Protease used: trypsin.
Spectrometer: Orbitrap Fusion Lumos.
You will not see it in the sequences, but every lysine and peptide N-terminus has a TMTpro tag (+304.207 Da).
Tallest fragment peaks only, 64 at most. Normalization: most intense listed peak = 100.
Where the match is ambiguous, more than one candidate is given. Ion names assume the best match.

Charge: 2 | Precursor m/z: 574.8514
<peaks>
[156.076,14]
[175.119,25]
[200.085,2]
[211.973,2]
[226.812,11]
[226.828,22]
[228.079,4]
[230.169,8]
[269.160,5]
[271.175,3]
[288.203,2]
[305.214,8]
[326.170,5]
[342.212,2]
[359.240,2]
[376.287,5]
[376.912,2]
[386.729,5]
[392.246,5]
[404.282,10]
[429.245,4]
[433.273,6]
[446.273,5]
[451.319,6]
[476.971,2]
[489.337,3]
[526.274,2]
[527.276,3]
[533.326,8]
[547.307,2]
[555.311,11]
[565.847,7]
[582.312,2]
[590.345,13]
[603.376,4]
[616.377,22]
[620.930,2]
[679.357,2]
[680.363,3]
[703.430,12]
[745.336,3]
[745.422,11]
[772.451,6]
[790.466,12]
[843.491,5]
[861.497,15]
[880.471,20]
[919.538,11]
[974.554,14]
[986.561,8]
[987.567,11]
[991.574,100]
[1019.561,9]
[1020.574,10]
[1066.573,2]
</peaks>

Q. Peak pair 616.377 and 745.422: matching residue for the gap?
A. The residue matching the gap of 129.045 is glutamate (E), residue mass 129.043.

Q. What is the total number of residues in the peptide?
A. The peptide has 8 residues.

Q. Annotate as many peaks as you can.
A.
175.119  y1
288.203  y2
359.240  y3
446.273  y4
616.377  y6
745.422  y7
404.282  b1
533.326  b2
590.345  b3
703.430  b4
790.466  b5
861.497  b6
271.175  y2-NH3
342.212  y3-NH3
429.245  y4-NH3
772.451  b5-H2O
843.491  b6-H2O
376.287  a1
565.847  precursor-H2O^2
305.214  tag ion

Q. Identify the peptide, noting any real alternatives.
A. VEGISALR
Assignment confidence: 0.99
Runners-up: none in contention

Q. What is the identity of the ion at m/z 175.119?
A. That's y1 at m/z 175.119, in other words the last residue (R), charge 1+.